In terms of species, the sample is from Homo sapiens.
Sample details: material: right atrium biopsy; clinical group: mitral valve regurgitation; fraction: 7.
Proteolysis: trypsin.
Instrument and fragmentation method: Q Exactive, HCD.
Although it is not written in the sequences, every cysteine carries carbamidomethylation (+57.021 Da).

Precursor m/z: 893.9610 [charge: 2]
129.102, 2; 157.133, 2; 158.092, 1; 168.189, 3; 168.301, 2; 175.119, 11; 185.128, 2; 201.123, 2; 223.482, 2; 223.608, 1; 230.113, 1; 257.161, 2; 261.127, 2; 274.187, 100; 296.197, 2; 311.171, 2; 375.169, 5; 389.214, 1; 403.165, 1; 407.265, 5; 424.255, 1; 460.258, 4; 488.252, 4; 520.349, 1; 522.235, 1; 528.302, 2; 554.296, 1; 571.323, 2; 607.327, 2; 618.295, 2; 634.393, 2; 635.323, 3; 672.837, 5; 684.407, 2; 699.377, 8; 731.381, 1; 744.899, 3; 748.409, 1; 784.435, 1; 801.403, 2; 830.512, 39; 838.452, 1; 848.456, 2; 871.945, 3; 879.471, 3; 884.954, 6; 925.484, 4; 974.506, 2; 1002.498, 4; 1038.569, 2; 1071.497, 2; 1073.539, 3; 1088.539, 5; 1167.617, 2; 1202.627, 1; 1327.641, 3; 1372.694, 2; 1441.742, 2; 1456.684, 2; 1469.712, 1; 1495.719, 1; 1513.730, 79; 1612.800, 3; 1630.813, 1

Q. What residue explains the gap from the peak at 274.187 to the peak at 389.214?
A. Gap 115.027: aspartate (D), residue mass 115.027.

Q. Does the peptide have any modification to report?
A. Negative.

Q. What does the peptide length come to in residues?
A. It has 15 residues.

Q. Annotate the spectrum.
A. 158.092 y(1)-NH3+; 175.119 y(1)+; 201.123 b(2)+; 257.161 y(2)-NH3+; 274.187 y(2)+; 296.197 b(3)-H2O+; 311.171 int PNV; 389.214 y(3)+; 403.165 int LEC; 528.302 y(9)++; 672.837 y(11)++; 699.377 y(6)+; 838.452 y(7)-NH3+; 884.954 precursor-H2O++; 925.484 y(8)-NH3+; 1038.569 y(9)-NH3+; 1088.539 b(9)+; 1167.617 y(10)-NH3+; 1327.641 y(11)-NH3+; 1456.684 y(12)-NH3+; 1495.719 b(13)-H2O+; 1513.730 b(13)+; 1612.800 b(14)+

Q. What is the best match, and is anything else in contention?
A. VTLECELSRPNVDVR
How sure: 99%